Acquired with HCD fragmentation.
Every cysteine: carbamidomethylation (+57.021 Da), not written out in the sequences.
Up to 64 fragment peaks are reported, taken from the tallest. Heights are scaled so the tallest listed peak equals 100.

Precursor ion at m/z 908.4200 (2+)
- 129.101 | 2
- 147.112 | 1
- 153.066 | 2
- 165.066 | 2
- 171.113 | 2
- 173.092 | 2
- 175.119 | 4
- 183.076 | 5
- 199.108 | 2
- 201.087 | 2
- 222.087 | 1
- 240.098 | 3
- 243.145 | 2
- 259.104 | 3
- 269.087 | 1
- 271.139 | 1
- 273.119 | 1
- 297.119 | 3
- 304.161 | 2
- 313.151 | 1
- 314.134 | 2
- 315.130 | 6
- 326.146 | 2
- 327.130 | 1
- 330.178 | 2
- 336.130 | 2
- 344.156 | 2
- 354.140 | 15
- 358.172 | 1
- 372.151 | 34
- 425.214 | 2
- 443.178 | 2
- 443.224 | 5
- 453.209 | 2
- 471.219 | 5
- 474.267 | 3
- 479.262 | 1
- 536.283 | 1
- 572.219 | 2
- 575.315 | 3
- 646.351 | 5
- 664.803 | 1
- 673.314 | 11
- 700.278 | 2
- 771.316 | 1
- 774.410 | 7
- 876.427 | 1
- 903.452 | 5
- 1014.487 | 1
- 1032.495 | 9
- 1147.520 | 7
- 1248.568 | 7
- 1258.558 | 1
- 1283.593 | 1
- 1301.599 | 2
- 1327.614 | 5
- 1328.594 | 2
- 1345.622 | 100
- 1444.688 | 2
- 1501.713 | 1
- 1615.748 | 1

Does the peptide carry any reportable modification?
Yes. Modification entry: acetylation on the N-terminus.

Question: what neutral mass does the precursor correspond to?
Multiplying (m/z − 1.00728) by 2 gives a neutral mass of 1814.825 Da.

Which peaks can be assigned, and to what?
y1 +R 175.12; y2 +E 304.16; y4 +GL 474.27; y5 +T 575.32; y6 +A 646.35; y7 +Q 774.41; y8 +E 903.45; y9 +E 1032.50; y10 +D 1147.52; y11 +T 1248.57; y12 +P 1345.62; y12 2+ 673.31; y13 +V 1444.69; y14 +G 1501.71; y16 +GG 1615.75; b2 +[+42.0106]-AS 201.09; b4 +GG 315.13; b5 +G 372.15; b6 +V 471.22; y9-H2O 1014.49; y12-H2O 1327.61; y12-NH3 1328.59; y12-NH3 2+ 664.80; b2-H2O 183.08; b3-H2O 240.10; b4-H2O 297.12; b5-H2O 354.14; b6-H2O 453.21; a2 173.09; a5 344.16; a6 443.22; internal-GL 171.11; internal-PT 199.11; internal-SGGG 259.10; internal-GGGV 271.14; internal-PTD 314.13; internal-QATG 358.17; internal-PTDE 443.18; internal-PTDEE 572.22; internal-PTDEEQ 700.28

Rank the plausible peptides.
[+42.0106]-ASGGGVPTDEEQATGLER, 99%

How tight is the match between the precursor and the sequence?
Expected m/z 908.4214; deviation -1.5 ppm.

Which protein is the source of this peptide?
Cytochrome c oxidase subunit 5B, mitochondrial (COX5B, P10606), residues 32 to 49.

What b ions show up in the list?
b2, b4, b5 and b6.

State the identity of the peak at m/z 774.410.
m/z 774.410 is y7: the last 7 residues (QATGLER), charge 1+.